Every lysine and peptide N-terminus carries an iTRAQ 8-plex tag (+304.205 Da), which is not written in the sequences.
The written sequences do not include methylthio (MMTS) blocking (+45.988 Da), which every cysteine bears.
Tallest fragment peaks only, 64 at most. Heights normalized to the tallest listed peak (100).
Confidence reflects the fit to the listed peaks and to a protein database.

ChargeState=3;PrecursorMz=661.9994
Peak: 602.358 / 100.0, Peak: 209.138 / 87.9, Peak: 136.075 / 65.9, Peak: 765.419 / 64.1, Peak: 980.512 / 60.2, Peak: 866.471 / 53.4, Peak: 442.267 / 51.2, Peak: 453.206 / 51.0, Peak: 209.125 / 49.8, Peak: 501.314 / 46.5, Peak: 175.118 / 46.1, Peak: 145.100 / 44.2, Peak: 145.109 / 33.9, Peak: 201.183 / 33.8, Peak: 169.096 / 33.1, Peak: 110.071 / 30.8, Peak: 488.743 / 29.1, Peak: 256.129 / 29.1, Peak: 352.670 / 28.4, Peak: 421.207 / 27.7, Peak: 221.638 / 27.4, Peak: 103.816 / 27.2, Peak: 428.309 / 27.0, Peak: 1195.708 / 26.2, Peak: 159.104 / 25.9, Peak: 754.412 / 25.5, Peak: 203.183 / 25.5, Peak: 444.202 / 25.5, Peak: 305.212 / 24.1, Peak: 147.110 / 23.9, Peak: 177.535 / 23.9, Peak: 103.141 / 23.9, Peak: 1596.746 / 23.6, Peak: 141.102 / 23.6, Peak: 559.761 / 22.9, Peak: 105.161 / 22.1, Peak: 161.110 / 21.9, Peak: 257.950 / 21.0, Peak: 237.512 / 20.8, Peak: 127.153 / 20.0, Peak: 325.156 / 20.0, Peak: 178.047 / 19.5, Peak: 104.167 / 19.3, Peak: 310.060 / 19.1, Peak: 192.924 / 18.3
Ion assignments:
mz,ion
110.071,imm(H)
136.075,imm(Y)
175.118,y1
221.638,b1 2+
305.212,cleaved tag
352.670,b3 2+
442.267,b1
444.202,b6-H2O 2+
453.206,b6 2+
501.314,y4
559.761,b8 2+
602.358,y5
765.419,y6
866.471,y7
980.512,y8
1596.746,b12
Peptide call: HM[Oxidation]DGSGVNTYTLVNR (secure)
Theoretical neutral mass: 1982.9787 Da; Precursor mass error: -1.2 ppm; Share of listed intensity explained: 47%; Measured neutral mass: 1982.976 Da; Order taken from the database: M2-D3, G4-G6, V13-N14

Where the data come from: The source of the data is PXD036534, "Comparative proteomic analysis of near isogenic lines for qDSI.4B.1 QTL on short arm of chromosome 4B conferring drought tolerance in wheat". This one is from Triticum aestivum. The enzyme used for digestion was trypsin. Instrument: Q Exactive HF.